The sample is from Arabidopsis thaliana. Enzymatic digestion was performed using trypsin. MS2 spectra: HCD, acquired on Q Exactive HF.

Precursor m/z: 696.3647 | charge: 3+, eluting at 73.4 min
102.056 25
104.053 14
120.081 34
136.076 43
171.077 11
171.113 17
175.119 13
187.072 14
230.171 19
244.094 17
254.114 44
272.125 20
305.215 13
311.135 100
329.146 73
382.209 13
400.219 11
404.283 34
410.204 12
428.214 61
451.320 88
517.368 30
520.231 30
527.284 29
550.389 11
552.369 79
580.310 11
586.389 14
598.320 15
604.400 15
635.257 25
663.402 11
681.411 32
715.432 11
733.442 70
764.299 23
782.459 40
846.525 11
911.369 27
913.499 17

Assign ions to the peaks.
b4-H2O 311.14; y1 451.32; y2 552.37; b4 329.15; b5 428.21; b3-H2O 254.11; immonium Y 136.08; y4 782.46; y3 681.41; b6 527.28; immonium E 102.06; b3 272.13; internal-VA 171.11; y5 913.50; internal-GEG 244.09; b7 598.32; internal-GE 187.07; immonium M 104.05; cleaved tag 305.22; b5-H2O 410.20; y3-H2O 663.40; a5 400.22; b7-H2O 580.31; b2 171.08

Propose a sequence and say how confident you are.
(ac)-AGTGVVAVYGEGAMTETK(tmtpro) (prob. 0.90)
Probable second peptide in the scan: (tmtpro)-VISELGDSAFEDQC(cam)GR (3+, m/z 696.34): y1 175.12; b2 517.37; y4 520.23; b3 604.40; y5 635.26; b4 733.44; y6 764.30; b5 846.53; y7 911.37